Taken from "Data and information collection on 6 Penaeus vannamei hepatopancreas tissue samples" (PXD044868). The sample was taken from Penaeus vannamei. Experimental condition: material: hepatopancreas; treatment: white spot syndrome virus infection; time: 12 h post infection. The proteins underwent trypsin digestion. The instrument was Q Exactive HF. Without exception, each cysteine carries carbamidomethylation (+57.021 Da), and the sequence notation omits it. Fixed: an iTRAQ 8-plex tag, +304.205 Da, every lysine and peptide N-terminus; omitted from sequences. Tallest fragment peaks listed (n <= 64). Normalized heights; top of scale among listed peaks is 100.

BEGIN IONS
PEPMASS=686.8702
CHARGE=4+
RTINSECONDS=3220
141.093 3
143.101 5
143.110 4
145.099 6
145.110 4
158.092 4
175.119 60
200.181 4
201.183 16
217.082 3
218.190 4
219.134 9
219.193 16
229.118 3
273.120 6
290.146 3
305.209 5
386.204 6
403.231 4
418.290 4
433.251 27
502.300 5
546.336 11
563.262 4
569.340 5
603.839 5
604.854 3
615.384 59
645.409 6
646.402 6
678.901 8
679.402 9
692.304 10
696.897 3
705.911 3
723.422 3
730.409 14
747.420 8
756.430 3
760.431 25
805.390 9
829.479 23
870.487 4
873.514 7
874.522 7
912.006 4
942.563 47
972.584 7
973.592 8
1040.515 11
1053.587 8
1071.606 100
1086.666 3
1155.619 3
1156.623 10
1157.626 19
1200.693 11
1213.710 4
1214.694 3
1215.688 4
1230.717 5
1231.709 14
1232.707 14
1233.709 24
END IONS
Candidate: LKDGDATTTIDTVLEEVCR (0.99)
Precursor error: -0.2 ppm | Explained intensity: 17% | Cleavages seen: 9 of 18 | Observed mass: 2743.452 Da
Ion assignments: 175.12 is y1 | 692.30 is y5 | 805.39 is y6 | 747.42 is b9-H2O^2 | 569.34 is b5^2 | 912.01 is b12-H2O^2 | 563.26 is y4 | 158.09 is y1-NH3 | 870.49 is b11^2 | 705.91 is b8^2 | 756.43 is b9^2 | 696.90 is b8-H2O^2 | 604.85 is b6^2